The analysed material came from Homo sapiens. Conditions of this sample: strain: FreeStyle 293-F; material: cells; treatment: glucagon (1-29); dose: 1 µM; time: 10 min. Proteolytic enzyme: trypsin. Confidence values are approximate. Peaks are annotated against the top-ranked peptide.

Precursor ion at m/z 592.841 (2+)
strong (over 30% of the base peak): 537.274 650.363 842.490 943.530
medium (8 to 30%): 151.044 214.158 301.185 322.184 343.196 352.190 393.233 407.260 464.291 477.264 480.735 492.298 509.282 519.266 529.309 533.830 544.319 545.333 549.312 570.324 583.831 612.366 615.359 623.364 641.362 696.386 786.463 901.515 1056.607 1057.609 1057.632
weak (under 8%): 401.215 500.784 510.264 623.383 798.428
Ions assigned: 407.260: y3 +LFK; 544.319: y4 +H; 615.359: y5 +A; 393.233: y7(2+) +GI; 842.490: y8 +G; 943.530: y9 +T; 1056.607: y10 +L; 343.196: b3 +[Carbamidomethyl]-ALT; 570.324: b6 +GGI; 641.362: b7 +A; 214.158: a2; 583.831: precursor-H2O(2+); 322.184: int(IAH); 1057.609: y10 iso1
Candidate: [Carbamidomethyl]-ALTGGIAHLFK
Confidence: high, 90%
Molecular formula: C55H89N15O14
Theoretical neutral mass: 1183.6713 Da
Protein: Dihydrolipoyl dehydrogenase, mitochondrial (DLD, P09622)
Location: 133-143
Order not fixed by the main ion series: G5-I6, L9-K11